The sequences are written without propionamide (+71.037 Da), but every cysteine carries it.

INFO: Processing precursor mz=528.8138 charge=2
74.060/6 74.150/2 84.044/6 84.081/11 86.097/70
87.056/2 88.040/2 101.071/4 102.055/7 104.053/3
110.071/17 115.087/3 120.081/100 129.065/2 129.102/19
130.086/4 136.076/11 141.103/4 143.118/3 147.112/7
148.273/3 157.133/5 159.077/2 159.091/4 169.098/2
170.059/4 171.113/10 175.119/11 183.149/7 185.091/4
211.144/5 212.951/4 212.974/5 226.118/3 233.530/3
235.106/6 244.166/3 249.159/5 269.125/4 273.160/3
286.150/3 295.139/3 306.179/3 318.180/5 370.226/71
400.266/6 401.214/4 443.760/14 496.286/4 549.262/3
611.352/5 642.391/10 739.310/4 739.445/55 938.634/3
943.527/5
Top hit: LGFPLERPK
Reliability: 99%
Lower-ranked matches: none in contention
Mods: none
Chemical formula: C50H81N13O12
Calculated monoisotopic mass: 1055.6128 Da
Precursor error: +0.3 ppm
Share of listed intensity explained: 74%
From protein: Citrate synthase, mitochondrial (CS, Q29RK1)
Residues: 442-450
Taxon: Bos taurus
Interpreted peaks: 120.081 F immonium, 370.226 y6++, 86.097 L/I immonium, 739.445 y6+, 129.102 y1-H2O+, 443.760 y7++, 84.081 K-NH3 immonium, 171.113 b2+, 642.391 y5+, 147.112 y1+, 102.055 E immonium, 183.149 internal PL-CO, 84.044 E-H2O immonium, 400.266 y3+, 318.180 b3+, 211.144 internal PL, 943.527 y8+, 130.086 y1-NH3+, 496.286 internal PLER, 286.150 internal ER, 143.118 a2+, 244.166 y2+

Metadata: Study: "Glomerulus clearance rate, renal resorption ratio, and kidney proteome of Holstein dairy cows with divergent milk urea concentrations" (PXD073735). Sample organism: Bos taurus. Experimental condition: strain: German Holstein; material: kidney cortex and medulla; medium: total mixed ration, 15% crude protein. Protein cleavage by trypsin. Analysis was carried out on Q Exactive HF.